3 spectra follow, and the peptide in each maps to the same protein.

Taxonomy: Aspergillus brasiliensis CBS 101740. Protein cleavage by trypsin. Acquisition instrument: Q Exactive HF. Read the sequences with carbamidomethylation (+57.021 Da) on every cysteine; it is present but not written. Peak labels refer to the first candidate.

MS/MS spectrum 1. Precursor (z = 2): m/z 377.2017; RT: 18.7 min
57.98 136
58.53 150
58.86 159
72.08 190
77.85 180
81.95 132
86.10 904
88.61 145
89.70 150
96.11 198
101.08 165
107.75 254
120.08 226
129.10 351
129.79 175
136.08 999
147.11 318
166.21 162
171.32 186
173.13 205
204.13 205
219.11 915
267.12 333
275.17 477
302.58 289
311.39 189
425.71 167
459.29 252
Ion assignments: 147.11 y1; 204.13 y2; 275.17 y3; 459.29 y5; 129.10 y1-H2O; 267.12 a2; 86.10 imm L/I; 136.08 imm Y
Putative peptide: YMAIAGK (95%)

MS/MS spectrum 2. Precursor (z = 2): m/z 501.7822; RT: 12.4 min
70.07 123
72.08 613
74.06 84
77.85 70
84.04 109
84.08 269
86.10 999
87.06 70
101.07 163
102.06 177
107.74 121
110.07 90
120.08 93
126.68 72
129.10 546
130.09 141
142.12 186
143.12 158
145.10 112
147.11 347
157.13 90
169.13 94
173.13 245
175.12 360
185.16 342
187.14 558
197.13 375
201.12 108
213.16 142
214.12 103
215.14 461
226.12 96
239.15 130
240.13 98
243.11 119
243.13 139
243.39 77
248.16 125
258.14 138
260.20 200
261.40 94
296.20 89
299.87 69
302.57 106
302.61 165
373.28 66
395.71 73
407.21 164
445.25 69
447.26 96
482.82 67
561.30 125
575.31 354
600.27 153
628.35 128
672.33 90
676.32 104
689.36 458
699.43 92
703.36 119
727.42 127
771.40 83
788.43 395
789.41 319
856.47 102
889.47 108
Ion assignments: 147.11 y1; 248.16 y2; 447.26 y4; 575.31 y6; 689.36 y7; 788.43 y8; 889.47 y9; 215.14 b2; 856.47 b9; 129.10 y1-H2O; 130.09 y1-NH3; 672.33 y7-NH3; 771.40 y8-NH3; 197.13 b2-H2O; 296.20 b3-H2O; 187.14 a2; 173.13 internal TV-CO; 201.12 internal TV; 243.11 internal NGA; 72.08 imm V; 74.06 imm T; 84.04 imm Q-NH3; 84.08 imm K-NH3; 86.10 imm L/I; 87.06 imm N; 101.07 imm Q
Putative peptide: LTVNGAAQTK (99%)

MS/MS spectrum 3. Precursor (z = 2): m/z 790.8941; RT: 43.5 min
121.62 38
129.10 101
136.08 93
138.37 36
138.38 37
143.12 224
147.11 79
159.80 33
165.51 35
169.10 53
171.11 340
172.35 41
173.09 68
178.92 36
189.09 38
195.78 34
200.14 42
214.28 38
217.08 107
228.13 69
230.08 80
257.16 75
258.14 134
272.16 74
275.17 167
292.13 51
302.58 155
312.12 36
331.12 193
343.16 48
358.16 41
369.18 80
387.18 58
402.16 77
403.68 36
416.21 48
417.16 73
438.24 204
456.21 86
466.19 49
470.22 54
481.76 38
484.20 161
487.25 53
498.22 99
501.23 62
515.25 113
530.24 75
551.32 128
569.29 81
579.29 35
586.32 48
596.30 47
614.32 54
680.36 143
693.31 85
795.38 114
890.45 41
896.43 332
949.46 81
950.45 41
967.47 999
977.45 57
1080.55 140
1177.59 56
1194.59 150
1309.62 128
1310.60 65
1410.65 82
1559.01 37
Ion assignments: 147.11 y1; 275.17 y2; 438.24 y3; 551.32 y4; 680.36 y5; 795.38 y6; 896.43 y7; 967.47 y8; 1080.55 y9; 1194.59 y10; 1309.62 y11; 1410.65 y12; 171.11 b2; 272.16 b3; 387.18 b4; 501.23 b5; 614.32 b6; 129.10 y1-H2O; 257.16 y2-H2O; 258.14 y2-NH3; 949.46 y8-H2O; 950.45 y8-NH3; 369.18 b4-H2O; 484.20 b5-NH3; 596.30 b6-H2O; 143.12 a2; 586.32 a6; 173.09 internal AT; 189.09 internal TD-CO; 200.14 internal NI-CO; 217.08 internal TD; 228.13 internal NI; 230.08 internal DN; 292.13 internal YQ; 331.12 internal TDN; 343.16 internal DNI; 402.16 internal ATDN; 417.16 internal ATDE; 136.08 imm Y
Putative peptide: VATDNIATDELYQK (99%)

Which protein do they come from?
Uncharacterized protein (ASPBRDRAFT_201675, A0A1L9U1N3).

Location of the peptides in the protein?
LTVNGAAQTK (571-580), YMAIAGK (947-953), VATDNIATDELYQK (1043-1056).

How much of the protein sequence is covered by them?
Residues covered: 31; residues in the protein: 1143; coverage: 3%.